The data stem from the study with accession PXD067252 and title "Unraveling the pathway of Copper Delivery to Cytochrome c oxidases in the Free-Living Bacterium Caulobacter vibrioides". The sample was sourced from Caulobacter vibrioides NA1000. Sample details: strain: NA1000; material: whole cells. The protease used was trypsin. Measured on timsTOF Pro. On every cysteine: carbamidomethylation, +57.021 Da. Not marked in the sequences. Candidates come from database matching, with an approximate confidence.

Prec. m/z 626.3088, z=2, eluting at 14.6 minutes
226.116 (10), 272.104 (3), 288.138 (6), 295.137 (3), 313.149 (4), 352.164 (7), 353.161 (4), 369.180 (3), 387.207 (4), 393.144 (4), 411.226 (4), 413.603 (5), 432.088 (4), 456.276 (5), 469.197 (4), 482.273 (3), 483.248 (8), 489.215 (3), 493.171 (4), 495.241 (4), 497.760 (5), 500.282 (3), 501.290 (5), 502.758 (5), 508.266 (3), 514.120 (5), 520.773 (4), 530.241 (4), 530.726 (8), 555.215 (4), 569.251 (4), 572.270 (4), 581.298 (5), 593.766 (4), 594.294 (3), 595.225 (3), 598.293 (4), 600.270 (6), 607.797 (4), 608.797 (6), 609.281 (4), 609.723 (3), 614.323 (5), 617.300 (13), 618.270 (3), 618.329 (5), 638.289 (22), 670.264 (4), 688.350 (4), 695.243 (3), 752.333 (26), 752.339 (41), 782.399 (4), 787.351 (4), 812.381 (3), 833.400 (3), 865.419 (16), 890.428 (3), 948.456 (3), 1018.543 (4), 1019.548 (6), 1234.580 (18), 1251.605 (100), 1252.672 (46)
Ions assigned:
638.289	y5
752.333	y6 +N
865.419	y7 +L
500.282	b5
614.323	b6 +N
482.273	b5-18
530.241	b10-18^2
617.300	prec-18^2
1251.605	prec
First choice: GSNKLNANYDR - probable, 90%
Theoretical neutral mass: 1250.6004 Da
Precursor mass error: +2.1 ppm
Bond coverage: 3 of 10
Protein: TonB-dependent receptor (CCNA_02048, A0A0H3C9P0)
Taxon: Caulobacter vibrioides
Observed mass: 1250.603 Da
Residues the ladder does not order: G1-K4, A7-R11